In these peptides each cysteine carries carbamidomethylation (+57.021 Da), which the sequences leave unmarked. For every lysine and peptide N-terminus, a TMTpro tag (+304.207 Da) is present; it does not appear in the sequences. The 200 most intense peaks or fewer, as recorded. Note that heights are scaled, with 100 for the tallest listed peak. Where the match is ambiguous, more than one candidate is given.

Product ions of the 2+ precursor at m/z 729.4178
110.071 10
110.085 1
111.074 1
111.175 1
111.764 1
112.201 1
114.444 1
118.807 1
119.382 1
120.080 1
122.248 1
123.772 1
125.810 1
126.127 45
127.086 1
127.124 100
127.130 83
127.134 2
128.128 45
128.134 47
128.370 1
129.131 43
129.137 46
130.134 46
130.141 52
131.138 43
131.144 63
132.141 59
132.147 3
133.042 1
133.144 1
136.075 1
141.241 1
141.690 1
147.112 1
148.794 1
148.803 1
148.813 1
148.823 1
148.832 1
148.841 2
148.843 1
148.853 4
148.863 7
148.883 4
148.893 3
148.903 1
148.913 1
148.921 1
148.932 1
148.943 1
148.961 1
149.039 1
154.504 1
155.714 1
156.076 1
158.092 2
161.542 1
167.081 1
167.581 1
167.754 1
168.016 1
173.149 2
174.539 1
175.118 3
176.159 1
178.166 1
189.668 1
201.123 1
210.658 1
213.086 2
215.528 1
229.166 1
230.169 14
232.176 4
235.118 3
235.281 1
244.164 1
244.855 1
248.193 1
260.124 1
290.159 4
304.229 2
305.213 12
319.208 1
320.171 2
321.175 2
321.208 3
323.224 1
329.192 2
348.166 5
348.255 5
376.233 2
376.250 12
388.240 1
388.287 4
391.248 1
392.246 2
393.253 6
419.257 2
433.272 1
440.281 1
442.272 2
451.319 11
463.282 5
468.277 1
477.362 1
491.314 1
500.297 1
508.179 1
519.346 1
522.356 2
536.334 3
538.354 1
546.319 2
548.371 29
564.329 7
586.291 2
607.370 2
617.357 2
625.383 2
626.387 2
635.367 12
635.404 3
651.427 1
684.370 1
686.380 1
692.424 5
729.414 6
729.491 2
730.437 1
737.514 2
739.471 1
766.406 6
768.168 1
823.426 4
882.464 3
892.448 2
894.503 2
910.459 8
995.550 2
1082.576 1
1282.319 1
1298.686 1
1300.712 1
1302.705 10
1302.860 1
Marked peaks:
451.319,y1 +K
548.371,y2 +P
635.404,y3 +S
692.424,y4 +G
894.503,y6 +AM
995.550,y7 +T
1082.576,y8 +S
376.250,b1 +A
463.282,b2 +S
564.329,b3 +T
635.367,b4 +A
766.406,b5 +M
823.426,b6 +G
910.459,b7 +S
546.319,b3-H2O
617.357,b4-H2O
892.448,b7-H2O
348.255,a1
536.334,a3
607.370,a4
882.464,a7
729.414,prec^2+
260.124,internal-STA
305.213,whole tag
126.127,reporter
127.124,reporter
127.130,reporter
127.134,reporter
128.128,reporter
128.134,reporter
129.131,reporter
129.137,reporter
130.134,reporter
130.141,reporter
131.138,reporter
131.144,reporter
132.141,reporter
132.147,reporter
133.144,reporter
Match: ASTAMGSPK (very high, 99%)
Modified residues: only the fixed ones; Share of listed intensity explained: 81%; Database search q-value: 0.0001; From protein: Tenascin (Tnc, Q148T5); Position in protein: 1069-1077; Measured neutral mass: 1456.821 Da

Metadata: Sampled organism(s): Mus musculus. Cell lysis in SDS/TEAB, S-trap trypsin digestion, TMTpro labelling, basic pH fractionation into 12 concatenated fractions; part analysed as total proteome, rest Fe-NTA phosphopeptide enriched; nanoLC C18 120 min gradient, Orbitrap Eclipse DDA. Recorded for this sample: material: chondrocytes; extract: total protein (unenriched); fraction: 10. Proteins were cut into peptides with trypsin.